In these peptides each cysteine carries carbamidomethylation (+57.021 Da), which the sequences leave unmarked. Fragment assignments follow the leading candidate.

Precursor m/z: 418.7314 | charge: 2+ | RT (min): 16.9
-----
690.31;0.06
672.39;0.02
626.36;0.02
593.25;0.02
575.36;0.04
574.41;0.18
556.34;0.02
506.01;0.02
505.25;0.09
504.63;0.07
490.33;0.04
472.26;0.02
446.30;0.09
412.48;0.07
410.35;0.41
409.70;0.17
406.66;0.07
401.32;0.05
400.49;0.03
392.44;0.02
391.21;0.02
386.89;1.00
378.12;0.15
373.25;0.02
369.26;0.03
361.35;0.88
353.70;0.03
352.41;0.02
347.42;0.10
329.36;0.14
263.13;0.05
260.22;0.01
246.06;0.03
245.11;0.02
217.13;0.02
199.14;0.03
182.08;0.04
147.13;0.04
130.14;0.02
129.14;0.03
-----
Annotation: 147.13 y1, 260.22 y2, 347.42 y3, 446.30 y4, 574.41 y5, 361.35 y6++, 263.13 b2, 391.21 b3, 490.33 b4, 690.31 b6, 129.14 y1-H2O, 329.36 y3-H2O, 556.34 y5-H2O, 245.11 b2-H2O, 373.25 b3-H2O, 472.26 b4-H2O, 672.39 b6-H2O, 409.70 p-H2O++, 575.36 y5 isotope
Sequence: DM[Oxidation]KVSLK
ID confidence: almost certain
Modified residues: oxidation on M2
Formula: C35H65N9O12S
Monoisotopic mass: 835.4473 Da
Mass error: +1.1 ppm
Matched intensity: 47%
Backbone bonds with an ion: 6 of 6
Source protein: Uromodulin (UMOD, P07911)
Cleavage: one end was not made by the enzyme

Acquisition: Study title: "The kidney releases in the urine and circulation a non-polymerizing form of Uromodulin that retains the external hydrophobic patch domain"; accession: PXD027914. The biological source of the sample is Homo sapiens. Recorded for this sample: method: Orbitrap Fusion Lumos, chymotrypsin digest, CID. Proteins were proteolysed with chymotrypsin. MS/MS fragmentation: CID. Fragment m/z values are accurate only to about 0.5.